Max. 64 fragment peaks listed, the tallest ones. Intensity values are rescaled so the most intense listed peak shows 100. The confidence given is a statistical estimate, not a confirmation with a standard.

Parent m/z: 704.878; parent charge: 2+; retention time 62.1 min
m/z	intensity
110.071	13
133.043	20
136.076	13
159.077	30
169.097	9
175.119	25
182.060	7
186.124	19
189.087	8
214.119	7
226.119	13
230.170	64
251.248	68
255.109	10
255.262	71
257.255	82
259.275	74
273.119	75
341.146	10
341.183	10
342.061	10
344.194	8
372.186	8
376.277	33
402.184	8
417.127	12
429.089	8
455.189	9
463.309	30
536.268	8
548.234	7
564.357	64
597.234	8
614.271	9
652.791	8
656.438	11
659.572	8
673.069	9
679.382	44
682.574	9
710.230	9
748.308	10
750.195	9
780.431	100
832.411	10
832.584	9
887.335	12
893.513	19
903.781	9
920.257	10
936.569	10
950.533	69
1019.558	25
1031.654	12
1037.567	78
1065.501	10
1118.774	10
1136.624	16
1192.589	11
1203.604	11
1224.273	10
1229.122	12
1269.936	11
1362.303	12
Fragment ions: y1 +K(tmt) = 376.277 | y2 +S = 463.309 | y3 +T = 564.357 | y4 +D = 679.382 | y5 +T = 780.431 | y6 +L = 893.513 | y7 +G = 950.533 | y8 +S = 1037.567 | y9 +V = 1136.624 | b2 +TG = 159.077 | b3 +N = 273.119 | b4 +V = 372.186 | y8-H2O = 1019.558 | b3-H2O = 255.109 | a4 = 344.194 | int(NV-CO) = 186.124 | int(TS) = 189.087 | int(NV) = 214.119 | whole tag = 230.170
Candidate: TGNVSGLTDTSK(tmt)
Confidence: 0.99
Elemental formula: C55[13C]4H102N15[15N]O23 | Theoretical neutral mass: 1407.7408 Da | Explained intensity: 49%

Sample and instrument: The origin of the sample is Mytilus galloprovincialis. Recorded for this sample: run type: fraction series; material: gills; mixed conditions: control, solvent control (acetone) and TDCPP 10 µg/L at 7 and 28 days; extract: high pH reversed-phase peptide fraction; fraction: fraction 1. Cleavage enzyme: trypsin. Mass spectrometer used: LTQ Orbitrap Elite.